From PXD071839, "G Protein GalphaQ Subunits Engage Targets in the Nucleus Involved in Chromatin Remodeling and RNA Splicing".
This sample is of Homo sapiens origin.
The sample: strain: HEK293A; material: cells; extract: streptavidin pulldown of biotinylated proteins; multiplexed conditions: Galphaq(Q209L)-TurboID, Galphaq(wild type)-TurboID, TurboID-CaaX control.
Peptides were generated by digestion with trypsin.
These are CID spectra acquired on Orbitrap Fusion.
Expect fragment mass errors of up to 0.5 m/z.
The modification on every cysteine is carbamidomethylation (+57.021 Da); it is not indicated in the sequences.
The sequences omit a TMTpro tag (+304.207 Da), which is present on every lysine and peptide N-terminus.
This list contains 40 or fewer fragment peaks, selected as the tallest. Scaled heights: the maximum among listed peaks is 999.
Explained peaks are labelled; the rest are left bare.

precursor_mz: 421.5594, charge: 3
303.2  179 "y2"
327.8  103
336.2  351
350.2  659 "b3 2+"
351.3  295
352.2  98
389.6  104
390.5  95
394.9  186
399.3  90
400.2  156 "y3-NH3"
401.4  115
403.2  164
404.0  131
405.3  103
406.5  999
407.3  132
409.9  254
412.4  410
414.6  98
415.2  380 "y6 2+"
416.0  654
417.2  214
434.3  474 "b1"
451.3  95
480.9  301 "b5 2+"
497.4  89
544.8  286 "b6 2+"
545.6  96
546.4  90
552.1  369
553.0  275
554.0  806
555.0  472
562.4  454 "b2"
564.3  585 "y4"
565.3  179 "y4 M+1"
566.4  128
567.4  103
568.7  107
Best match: EQHFNQR
Conf.: 0.99
Other candidates: nothing close
Intensity explained: 34%
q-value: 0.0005
Protein: Cap-specific mRNA (nucleoside-2'-O-)-methyltransferase 1 (CMTR1, Q8N1G2)
Location: 673-679
Measured neutral mass: 1261.656 Da